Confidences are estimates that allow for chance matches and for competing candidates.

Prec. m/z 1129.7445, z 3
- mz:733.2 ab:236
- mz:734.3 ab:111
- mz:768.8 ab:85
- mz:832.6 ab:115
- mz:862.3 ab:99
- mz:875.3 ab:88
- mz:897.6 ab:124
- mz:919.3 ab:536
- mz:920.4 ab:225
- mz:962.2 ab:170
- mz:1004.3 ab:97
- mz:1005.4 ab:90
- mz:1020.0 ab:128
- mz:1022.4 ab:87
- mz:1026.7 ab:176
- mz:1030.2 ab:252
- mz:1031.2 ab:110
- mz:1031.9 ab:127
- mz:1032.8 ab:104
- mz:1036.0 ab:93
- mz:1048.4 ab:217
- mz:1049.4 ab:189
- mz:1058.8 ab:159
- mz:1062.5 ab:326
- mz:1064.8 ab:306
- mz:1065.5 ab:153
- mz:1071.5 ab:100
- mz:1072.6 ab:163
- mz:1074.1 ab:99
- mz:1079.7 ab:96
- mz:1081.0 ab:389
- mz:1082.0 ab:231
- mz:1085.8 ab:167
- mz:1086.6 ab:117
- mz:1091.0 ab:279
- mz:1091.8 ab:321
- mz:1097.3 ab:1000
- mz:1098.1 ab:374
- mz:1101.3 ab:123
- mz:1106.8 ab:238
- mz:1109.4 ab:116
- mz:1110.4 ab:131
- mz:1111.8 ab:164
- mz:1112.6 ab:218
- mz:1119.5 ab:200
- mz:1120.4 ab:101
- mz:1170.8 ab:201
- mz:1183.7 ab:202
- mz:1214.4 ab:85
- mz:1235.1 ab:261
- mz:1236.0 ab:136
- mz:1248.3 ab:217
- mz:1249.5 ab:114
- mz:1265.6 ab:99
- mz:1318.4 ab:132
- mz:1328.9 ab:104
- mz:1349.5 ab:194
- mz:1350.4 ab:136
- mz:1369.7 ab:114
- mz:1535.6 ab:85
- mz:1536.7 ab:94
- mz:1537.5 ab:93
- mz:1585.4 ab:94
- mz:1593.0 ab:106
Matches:
1. EGS(+79.97)S(+79.97)EKDEGEQEEEEGETEAEGEGEEAEAK (0.90)
PTMs: phosphorylation on S3 and phosphorylation on S4
Theoretical neutral mass: 3386.1880 Da
Matched intensity: 43%
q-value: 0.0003
Taxon: Mus musculus
Observed mass: 3386.212 Da
Assigned peaks:
1097.3  p-H3PO4³⁺
919.3  y9
1235.1  b21²⁺
733.2  y7
920.4  y9+i
1248.3  y12 or y23²⁺
1048.4  y10
1183.7  y22²⁺
1170.8  b20²⁺
1119.5  y11
1349.5  y13
1026.7  y19²⁺
1085.8  b19-H3PO4²⁺
1350.4  y13+i
1020.0  b17²⁺
897.6  y17²⁺
1369.7  y25²⁺
734.3  y7+i
1120.4  y11+i
862.3  y8
1536.7  b28-H3PO4²⁺
1214.4  b22-H3PO4²⁺
768.8  y15²⁺
1535.6  y15

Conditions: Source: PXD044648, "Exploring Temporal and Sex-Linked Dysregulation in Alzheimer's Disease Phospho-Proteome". The sample was prepared from Mus musculus. Recorded for this sample: material: hippocampus; time: 9 months of age; extract: TiO2-enriched phosphopeptides. Digestion was done with trypsin. Acquisition: CID on LTQ Orbitrap Elite. MS2 resolution: low (0.5 m/z tolerance).